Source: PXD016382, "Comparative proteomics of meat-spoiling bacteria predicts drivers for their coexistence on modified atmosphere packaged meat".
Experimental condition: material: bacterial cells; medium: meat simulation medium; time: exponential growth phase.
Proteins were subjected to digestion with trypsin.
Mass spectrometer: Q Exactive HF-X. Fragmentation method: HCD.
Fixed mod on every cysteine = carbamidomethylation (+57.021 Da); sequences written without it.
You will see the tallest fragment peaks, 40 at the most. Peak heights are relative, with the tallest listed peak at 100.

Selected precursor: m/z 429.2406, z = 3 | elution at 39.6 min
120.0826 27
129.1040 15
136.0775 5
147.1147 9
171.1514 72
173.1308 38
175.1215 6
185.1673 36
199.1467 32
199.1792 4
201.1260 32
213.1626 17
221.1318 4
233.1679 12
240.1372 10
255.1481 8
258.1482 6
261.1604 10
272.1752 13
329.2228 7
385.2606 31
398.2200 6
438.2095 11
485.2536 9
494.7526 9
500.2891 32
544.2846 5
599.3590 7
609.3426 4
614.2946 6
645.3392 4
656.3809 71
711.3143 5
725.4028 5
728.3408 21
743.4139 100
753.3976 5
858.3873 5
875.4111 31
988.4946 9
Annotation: [(147.1147, "y1 +K"), (261.1604, "y2 +N"), (398.2200, "y3 +H"), (485.2536, "y4 +S"), (614.2946, "y5 +E"), (728.3408, "y6 +N"), (875.4111, "y7 +F"), (438.2095, "y7++"), (988.4946, "y8 +L"), (494.7526, "y8++"), (544.2846, "y9++ +V"), (199.1467, "b2 +VV"), (129.1040, "y1-H2O"), (711.3143, "y6-NH3"), (858.3873, "y7-NH3"), (171.1514, "a2"), (120.0826, "F immonium")]
Call: VVVLFNESHNK
Certainty: 99%
Mods: none
Formula: C58H92N16O17
Theoretical neutral mass: 1284.6826 Da
Error: +13.5 ppm
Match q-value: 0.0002
From protein: Nitroreductase family protein (RAK27_17615, A0AAW9JVB8)
Species: Carnobacterium maltaromaticum
Observed mass: 1284.700 Da
Residues whose order the peaks leave open: none
Likely interfering peptide: ISGVDIPR, 2+, precursor 428.75. Ions: y1 175.1215, b2 201.1260, b3 258.1482, y2 272.1752, y3 385.2606, y4 500.2891, y5 599.3590, y6 656.3809, y7 743.4139